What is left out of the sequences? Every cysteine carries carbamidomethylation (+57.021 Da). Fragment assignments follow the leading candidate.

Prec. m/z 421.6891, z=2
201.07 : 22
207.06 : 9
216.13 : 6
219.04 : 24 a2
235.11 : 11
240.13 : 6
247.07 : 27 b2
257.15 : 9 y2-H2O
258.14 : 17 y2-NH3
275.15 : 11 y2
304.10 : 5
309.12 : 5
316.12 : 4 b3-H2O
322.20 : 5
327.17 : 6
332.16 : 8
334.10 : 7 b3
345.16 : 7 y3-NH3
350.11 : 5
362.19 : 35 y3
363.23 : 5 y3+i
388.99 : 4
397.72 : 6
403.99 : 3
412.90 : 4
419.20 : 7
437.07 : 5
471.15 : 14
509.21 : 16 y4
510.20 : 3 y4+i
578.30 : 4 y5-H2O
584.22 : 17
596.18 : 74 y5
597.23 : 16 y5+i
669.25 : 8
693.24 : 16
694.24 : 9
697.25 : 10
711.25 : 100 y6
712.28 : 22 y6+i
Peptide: MDSFSQK
P(correct): 99%
Chemical formula: C35H55N9O13S
Monoisotopic mass: 841.3640 Da
Share of listed intensity explained: 66%
Cleavages seen: 5 of 6
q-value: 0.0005
Source protein: Aminopeptidase AmpS (ampS, P39762)
Location: 1-7
Taxon: Bacillus subtilis
Neutral mass: 841.364 Da

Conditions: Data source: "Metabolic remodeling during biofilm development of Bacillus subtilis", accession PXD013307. The sample under study is from Bacillus subtilis subsp. subtilis NCIB 3610 = ATCC 6051 = DSM 10. The sample: strain: NCIB 3610; material: pellicle biofilm cells; time: 32 h. Digestion of the proteins employed trypsin. The peptide ions were fragmented by HCD. Low-resolution MS/MS; allow 0.5 m/z on fragment masses.